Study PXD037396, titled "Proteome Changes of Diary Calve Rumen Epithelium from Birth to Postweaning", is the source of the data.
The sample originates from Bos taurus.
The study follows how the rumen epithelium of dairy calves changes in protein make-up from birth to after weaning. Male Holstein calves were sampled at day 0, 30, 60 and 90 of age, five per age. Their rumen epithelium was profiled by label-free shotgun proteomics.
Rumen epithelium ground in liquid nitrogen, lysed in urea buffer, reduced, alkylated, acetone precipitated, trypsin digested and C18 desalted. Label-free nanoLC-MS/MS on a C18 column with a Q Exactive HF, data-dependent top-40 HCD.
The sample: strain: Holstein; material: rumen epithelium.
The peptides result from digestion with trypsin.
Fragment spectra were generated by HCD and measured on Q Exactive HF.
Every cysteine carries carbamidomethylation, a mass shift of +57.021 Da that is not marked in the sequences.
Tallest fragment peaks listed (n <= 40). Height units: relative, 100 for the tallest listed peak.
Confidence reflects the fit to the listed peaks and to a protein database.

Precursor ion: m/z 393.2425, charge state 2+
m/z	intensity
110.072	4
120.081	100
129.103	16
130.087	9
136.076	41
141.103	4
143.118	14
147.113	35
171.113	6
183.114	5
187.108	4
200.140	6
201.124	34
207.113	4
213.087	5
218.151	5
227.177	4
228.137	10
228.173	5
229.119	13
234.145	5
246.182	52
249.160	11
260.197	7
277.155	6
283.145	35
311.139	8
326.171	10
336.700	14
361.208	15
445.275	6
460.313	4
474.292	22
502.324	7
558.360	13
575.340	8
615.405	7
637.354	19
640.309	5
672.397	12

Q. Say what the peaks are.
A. 147.113: y1 +K, 234.145: y2 +S, 460.313: y4 +LL, 575.340: y5 +D, 672.397: y6 +P, 336.700: y6^2, 326.171: b3 +LPD, 129.103: y1-18, 130.087: y1-17

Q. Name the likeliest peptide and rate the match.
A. {"LPDLLSK": 0.99}

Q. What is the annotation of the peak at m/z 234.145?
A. m/z 234.145 = y2; the last 2 residues (SK), charge 1+.